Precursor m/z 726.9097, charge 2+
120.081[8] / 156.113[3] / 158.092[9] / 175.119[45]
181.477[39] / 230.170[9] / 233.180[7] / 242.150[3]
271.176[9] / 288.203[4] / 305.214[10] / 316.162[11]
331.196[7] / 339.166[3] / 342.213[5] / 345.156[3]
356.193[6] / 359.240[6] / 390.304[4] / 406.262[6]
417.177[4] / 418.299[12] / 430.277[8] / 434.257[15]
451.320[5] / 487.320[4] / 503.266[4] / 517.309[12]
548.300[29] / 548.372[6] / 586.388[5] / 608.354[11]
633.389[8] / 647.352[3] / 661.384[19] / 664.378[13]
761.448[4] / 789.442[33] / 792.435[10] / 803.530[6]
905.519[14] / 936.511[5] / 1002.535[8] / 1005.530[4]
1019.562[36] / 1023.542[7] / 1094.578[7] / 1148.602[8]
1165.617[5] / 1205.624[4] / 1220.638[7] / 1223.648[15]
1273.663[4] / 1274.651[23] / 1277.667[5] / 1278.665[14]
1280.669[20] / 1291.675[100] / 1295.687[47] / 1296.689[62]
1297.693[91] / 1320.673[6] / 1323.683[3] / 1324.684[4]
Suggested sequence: (+304.21)-ENLQFSAALR (99%)
Modified residues: a TMTpro tag on the N-terminus | Elemental formula: C58[13C]7H106N16[15N]2O19 | Calculated mass: 1451.8057 Da | Error: -0.6 ppm | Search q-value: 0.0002 | Residues the ladder does not order: none
Explained peaks:
120.081[8] (Imm-F) / 156.113[3] (none) / 158.092[9] (y1-NH3) / 175.119[45] (y1)
181.477[39] (none) / 230.170[9] (none) / 233.180[7] (none) / 242.150[3] (none)
271.176[9] (y2-NH3) / 288.203[4] (y2) / 305.214[10] (tag ion) / 316.162[11] (none)
331.196[7] (none) / 339.166[3] (none) / 342.213[5] (y3-NH3) / 345.156[3] (none)
356.193[6] (int NLQ) / 359.240[6] (y3) / 390.304[4] (none) / 406.262[6] (a1)
417.177[4] (none) / 418.299[12] (none) / 430.277[8] (y4) / 434.257[15] (b1)
451.320[5] (none) / 487.320[4] (none) / 503.266[4] (none) / 517.309[12] (y5)
548.300[29] (b2) / 548.372[6] (none) / 586.388[5] (none) / 608.354[11] (none)
633.389[8] (a3) / 647.352[3] (y6-NH3) / 661.384[19] (b3) / 664.378[13] (y6)
761.448[4] (a4) / 789.442[33] (b4) / 792.435[10] (y7) / 803.530[6] (none)
905.519[14] (y8) / 936.511[5] (b5) / 1002.535[8] (y9-NH3) / 1005.530[4] (b6-H2O)
1019.562[36] (y9) / 1023.542[7] (b6) / 1094.578[7] (b7) / 1148.602[8] (none)
1165.617[5] (b8) / 1205.624[4] (none) / 1220.638[7] (none) / 1223.648[15] (none)
1273.663[4] (none) / 1274.651[23] (none) / 1277.667[5] (none) / 1278.665[14] (none)
1280.669[20] (none) / 1291.675[100] (none) / 1295.687[47] (none) / 1296.689[62] (none)
1297.693[91] (none) / 1320.673[6] (none) / 1323.683[3] (none) / 1324.684[4] (none)

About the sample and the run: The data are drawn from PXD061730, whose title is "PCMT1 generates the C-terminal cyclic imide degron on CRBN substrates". Species listed for the study: Homo sapiens and Mus musculus. Experimental condition: run type: fraction series; material: hippocampus; tmt channels: wild type and Crbn knockout mice (4 each); fraction: 10. The enzyme used for digestion was trypsin. Acquired on Orbitrap Eclipse with HCD.